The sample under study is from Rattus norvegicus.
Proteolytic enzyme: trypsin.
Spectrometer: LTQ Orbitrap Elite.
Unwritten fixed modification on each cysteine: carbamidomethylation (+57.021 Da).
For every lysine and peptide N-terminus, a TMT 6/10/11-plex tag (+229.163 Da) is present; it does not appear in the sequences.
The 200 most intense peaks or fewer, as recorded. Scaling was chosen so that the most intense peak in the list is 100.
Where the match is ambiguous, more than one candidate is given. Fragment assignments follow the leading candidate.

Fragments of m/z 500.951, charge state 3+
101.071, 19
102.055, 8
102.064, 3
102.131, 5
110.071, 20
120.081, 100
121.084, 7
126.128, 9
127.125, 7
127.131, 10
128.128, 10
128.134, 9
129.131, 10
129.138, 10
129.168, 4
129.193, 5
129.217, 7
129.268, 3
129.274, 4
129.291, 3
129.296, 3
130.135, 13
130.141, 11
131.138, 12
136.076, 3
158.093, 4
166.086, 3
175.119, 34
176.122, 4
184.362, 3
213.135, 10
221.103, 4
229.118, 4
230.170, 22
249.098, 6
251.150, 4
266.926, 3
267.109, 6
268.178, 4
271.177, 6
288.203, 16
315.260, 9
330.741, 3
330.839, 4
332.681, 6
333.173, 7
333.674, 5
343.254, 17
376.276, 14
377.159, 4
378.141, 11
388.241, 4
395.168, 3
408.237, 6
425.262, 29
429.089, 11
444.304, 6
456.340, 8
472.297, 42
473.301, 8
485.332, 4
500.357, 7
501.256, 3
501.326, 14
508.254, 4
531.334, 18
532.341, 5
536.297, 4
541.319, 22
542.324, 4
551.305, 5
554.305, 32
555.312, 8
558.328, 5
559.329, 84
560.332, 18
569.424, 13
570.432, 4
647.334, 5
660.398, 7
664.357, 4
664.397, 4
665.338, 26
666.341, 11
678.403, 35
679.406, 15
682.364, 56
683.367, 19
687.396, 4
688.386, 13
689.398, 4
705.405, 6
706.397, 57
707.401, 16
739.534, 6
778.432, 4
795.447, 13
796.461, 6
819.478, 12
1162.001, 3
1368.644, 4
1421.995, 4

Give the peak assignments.
imm Q = 101.071, imm E = 102.055, imm H = 110.071, imm F = 120.081, imm F 13C = 121.084, reporter = 126.128, reporter = 127.125, reporter = 127.131, reporter = 128.128, reporter = 128.134, reporter = 129.131, reporter = 129.138, reporter = 130.135, reporter = 130.141, reporter = 131.138, y1-NH3 = 158.093, y1 = 175.119, y1 13C = 176.122, y3²⁺ = 213.135, cleaved tag = 230.170, internal EH-H2O = 249.098, internal HL = 251.150, internal EH = 267.109, y2-NH3 = 271.177, y2 = 288.203, a1 = 315.260, y5-H2O²⁺ = 332.681, y5-NH3²⁺ = 333.173, y5-NH3²⁺ 13C = 333.674, b1 = 343.254, internal QEH-H2O = 377.159, internal QEH = 395.168, y3-NH3 = 408.237, y3 = 425.262, a2 = 444.304, b2 = 472.297, b2 13C = 473.301, internal IQEH = 508.254, a3 = 531.334, a3 13C = 532.341, y4-H2O = 536.297, b3-H2O = 541.319, b3-H2O 13C = 542.324, y4 = 554.305, y4 13C = 555.312, b3 = 559.329, b3 13C = 560.332, y5-H2O = 664.357, y5-NH3 = 665.338, y5-NH3 13C = 666.341, a4 = 678.403, a4 13C = 679.406, y5 = 682.364, y5 13C = 683.367, b4-H2O = 688.386, b4 = 706.397, b4 13C = 707.401, y6 = 795.447, b5 = 819.478

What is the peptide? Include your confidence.
1) LESFIQEHLR | near certain